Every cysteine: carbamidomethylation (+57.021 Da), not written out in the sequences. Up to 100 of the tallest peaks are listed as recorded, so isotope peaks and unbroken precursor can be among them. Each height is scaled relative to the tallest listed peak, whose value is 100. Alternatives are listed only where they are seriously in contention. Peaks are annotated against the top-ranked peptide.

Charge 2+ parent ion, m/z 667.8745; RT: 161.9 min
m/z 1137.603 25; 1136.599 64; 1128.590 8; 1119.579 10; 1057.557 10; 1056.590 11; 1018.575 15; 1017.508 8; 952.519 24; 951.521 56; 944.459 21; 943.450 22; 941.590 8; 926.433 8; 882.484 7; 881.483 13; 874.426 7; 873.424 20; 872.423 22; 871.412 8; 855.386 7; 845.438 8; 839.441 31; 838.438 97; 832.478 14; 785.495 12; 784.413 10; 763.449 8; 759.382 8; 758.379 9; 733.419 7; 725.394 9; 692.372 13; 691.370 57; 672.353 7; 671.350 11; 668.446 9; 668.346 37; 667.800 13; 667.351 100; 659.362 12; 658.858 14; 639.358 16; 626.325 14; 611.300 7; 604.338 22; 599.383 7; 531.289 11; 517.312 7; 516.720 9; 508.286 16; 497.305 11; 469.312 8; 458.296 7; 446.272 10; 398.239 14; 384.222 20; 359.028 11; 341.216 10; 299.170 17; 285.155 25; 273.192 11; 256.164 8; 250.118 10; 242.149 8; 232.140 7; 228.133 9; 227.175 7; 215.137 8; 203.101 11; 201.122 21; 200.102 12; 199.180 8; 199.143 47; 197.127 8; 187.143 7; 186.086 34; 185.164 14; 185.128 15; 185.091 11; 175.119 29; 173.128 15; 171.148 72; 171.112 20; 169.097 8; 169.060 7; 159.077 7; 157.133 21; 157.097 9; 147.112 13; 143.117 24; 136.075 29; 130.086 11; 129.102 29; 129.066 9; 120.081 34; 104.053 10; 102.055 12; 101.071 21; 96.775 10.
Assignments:
ion	m/z
y_1 +R	175.12
y_4 +ALS	446.27
y_5 +A	517.31
y_6 +S	604.34
y_7 +S	691.37
y_8 +F	838.44
y_9 +L	951.52
y_11 +GQ	1136.60
b_2 +VV	199.14
b_3 +G	256.16
b_4 +Q	384.22
b_5 +L	497.31
y_10-H2O++	531.29
y_11-NH3	1119.58
a_2	171.15
a_5	469.31
int VGQ	285.16
int GQL	299.17
int VGQL	398.24
Imm-Q	101.07
Imm-F	120.08
y_7 13C	692.37
y_8 13C	839.44
y_9 13C	952.52
y_11 13C	1137.60
Candidate sequences:
- VVGQLFSSAALSR 99%
Modified residues: none; Formula: C59H99N17O18; Calculated mass: 1333.7354 Da; Error: -0.7 ppm; Intensity explained: 42%; Order not fixed by the main ion series: A10-S12

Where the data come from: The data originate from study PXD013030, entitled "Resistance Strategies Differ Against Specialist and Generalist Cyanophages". Experimental condition: organism: Synechococcus; treatment: cyanophage infection. Digested with trypsin. Note that the data were acquired on Q Exactive with HCD fragmentation.